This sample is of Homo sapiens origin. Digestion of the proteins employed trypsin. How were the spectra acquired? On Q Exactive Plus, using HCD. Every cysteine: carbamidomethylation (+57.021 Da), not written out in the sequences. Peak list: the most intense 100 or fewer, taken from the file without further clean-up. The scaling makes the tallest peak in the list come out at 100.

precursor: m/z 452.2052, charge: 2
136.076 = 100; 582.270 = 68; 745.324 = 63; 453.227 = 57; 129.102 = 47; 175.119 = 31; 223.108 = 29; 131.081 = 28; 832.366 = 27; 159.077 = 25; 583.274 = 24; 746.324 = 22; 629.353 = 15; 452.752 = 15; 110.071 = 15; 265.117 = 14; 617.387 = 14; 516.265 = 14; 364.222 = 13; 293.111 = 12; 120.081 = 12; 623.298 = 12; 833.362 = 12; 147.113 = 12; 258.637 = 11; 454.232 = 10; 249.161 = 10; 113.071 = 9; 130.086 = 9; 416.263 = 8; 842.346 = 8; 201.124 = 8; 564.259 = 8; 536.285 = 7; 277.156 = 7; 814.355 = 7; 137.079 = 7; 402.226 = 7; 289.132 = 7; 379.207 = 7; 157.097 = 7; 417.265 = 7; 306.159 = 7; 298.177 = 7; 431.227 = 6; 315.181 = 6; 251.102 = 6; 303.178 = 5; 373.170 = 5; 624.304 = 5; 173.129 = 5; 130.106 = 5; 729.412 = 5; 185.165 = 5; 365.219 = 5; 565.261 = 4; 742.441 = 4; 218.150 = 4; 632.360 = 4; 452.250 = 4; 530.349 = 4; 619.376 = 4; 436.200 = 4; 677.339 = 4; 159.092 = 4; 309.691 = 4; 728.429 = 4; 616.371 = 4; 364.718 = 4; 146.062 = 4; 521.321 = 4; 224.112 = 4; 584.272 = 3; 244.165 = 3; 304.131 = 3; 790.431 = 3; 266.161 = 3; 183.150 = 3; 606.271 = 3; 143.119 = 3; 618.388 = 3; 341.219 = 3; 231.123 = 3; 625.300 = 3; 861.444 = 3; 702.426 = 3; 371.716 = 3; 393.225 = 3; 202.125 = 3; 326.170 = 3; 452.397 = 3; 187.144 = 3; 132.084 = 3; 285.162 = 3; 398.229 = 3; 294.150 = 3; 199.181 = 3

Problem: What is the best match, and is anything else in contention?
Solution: ASYEFMR, probability 0.95

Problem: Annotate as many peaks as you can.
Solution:
m/z 120.081: imm(F)
m/z 131.081: a2
m/z 132.084: a2+i
m/z 136.076: imm(Y)
m/z 137.079: imm(Y)+i
m/z 159.077: b2
m/z 175.119: y1
m/z 223.108: int(SY-CO)
m/z 224.112: int(SY-CO)+i
m/z 251.102: int(SY)
m/z 265.117: int(YE-CO)
m/z 289.132: y2-NH3
m/z 293.111: int(YE)
m/z 304.131: b3-H2O
m/z 306.159: y2
m/z 373.170: y5^2
m/z 436.200: y3-NH3
m/z 564.259: y4-H2O
m/z 565.261: y4-H2O+i
m/z 582.270: y4
m/z 583.274: y4+i
m/z 814.355: y6-H2O
m/z 832.366: y6

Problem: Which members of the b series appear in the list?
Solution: b2.

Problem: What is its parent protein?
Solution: Pleckstrin homology domain-containing family J member 1 (PLEKHJ1, Q9NW61), residues 106 to 112.

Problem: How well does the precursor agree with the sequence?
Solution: The computed m/z is 452.2051; the error is therefore +0.2 ppm.